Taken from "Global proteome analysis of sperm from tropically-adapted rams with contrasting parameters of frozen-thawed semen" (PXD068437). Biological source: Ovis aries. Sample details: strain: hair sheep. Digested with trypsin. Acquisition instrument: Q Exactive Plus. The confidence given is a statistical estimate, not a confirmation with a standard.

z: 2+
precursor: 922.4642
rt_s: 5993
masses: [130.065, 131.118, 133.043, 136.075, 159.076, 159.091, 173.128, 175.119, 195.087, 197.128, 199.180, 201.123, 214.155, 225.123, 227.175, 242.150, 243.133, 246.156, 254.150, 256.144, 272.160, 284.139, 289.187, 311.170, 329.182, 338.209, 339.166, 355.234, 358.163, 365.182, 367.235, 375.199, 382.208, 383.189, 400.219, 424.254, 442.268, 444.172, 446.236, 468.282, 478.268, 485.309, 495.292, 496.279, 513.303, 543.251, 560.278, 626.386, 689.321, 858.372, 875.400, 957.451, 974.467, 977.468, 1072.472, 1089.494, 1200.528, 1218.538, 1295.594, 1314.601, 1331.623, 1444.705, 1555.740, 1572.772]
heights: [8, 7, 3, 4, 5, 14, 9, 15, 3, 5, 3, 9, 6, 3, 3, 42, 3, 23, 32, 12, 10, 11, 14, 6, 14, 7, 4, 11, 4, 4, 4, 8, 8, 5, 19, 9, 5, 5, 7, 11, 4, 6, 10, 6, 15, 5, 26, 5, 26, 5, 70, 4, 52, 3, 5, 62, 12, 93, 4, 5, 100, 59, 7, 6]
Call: ASLQLLEDVWENAEAR
Probability: 0.99
Other contenders: none
PTMs: none
Error: +1.4 ppm
Cleavages seen: 14 of 15
From protein: ADP-ribosyltransferase 3 (inactive) (ART3, A0AC11DXY8)
Organism: Ovis aries
Marked peaks:
- y1, 175.119
- y2, 246.156
- y3, 375.199
- y4, 446.236
- y5, 560.278
- y6, 689.321
- y7, 875.400
- y8, 974.467
- y9, 1089.494
- y10, 1218.538
- y11, 1331.623
- y12, 1444.705
- y13, 1572.772
- b2, 159.076
- b3, 272.160
- b4, 400.219
- b5, 513.303
- b6, 626.386
- y5-NH3, 543.251
- y7-NH3, 858.372
- y9-NH3, 1072.472
- y10-H2O, 1200.528
- y11-NH3, 1314.601
- y13-NH3, 1555.740
- b3-H2O, 254.150
- b4-H2O, 382.208
- b4-NH3, 383.189
- b5-H2O, 495.292
- b5-NH3, 496.279
- a5, 485.309
- internal SL-CO, 173.128
- internal LL-CO, 199.180
- internal SL, 201.123
- internal LQ-CO, 214.155
- internal LE-H2O, 225.123
- internal LL, 227.175
- internal LQ, 242.150
- internal LE, 243.133
- internal SLQ-H2O, 311.170
- internal SLQ, 329.182
- internal LQL, 355.234
- internal LED, 358.163
- internal SLQL, 442.268
- internal ENAE, 444.172
- imm(W), 159.091